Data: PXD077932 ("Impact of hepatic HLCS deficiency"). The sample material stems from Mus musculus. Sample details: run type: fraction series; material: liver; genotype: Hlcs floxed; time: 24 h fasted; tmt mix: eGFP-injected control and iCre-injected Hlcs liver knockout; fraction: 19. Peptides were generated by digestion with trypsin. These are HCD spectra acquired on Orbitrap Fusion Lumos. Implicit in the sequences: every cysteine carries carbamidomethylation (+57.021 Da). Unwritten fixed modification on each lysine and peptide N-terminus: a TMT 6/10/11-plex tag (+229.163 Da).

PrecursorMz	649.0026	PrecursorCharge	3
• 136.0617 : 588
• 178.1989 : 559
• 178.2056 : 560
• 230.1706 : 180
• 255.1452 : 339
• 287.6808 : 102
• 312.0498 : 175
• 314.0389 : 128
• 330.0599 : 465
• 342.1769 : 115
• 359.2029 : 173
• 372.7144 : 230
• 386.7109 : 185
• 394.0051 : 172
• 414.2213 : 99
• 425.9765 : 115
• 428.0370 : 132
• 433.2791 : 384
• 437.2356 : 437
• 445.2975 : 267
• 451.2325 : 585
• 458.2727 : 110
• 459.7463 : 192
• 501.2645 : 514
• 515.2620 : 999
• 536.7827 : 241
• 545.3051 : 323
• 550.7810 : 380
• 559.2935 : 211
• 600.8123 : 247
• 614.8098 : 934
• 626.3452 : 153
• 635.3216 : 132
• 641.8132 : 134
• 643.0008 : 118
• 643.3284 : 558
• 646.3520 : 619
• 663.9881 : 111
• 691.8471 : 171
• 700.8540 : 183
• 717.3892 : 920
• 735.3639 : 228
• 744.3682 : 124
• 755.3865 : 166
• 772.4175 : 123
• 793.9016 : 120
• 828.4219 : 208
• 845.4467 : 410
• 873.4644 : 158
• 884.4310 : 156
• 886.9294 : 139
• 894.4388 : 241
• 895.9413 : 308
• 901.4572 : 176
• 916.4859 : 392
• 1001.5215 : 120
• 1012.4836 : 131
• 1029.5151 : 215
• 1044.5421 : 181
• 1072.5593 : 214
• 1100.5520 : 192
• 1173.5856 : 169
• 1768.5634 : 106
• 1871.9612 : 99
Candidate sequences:
1. RQEEEQAQATSVSPR | high
Theoretical neutral mass: 1943.9864 Da
Bond coverage: 9 of 14
From protein: Oxysterols receptor LXR-alpha (Nr1h3, Q9Z0Y9)
Observed mass: 1943.986 Da
Residues whose order the peaks leave open: R1-E4, S13-R15
Labelled peaks: 230.1706 = tag ion, 255.1452 = y2-NH3, 342.1769 = y3-NH3, 359.2029 = y3, 386.7109 = b4++, 414.2213 = y8-H2O++, 451.2325 = b5++, 458.2727 = y4, 515.2620 = b6++, 545.3051 = y5, 550.7810 = b7++, 614.8098 = b8++, 626.3452 = b3-NH3, 641.8132 = b9-NH3++, 643.0008 = prec-H2O+++, 643.3284 = prec-NH3+++, 646.3520 = y6, 691.8471 = b10-H2O++, 700.8540 = b10++, 717.3892 = y7, 735.3639 = b11-H2O++, 744.3682 = b11++, 755.3865 = b4-NH3, 772.4175 = b4, 793.9016 = b12++, 828.4219 = y8-NH3, 845.4467 = y8, 873.4644 = a5, 884.4310 = b5-NH3, 901.4572 = b5, 916.4859 = y9, 1001.5215 = a6, 1012.4836 = b6-NH3, 1029.5151 = b6, 1044.5421 = y10, 1072.5593 = a7, 1100.5520 = b7, 1173.5856 = y11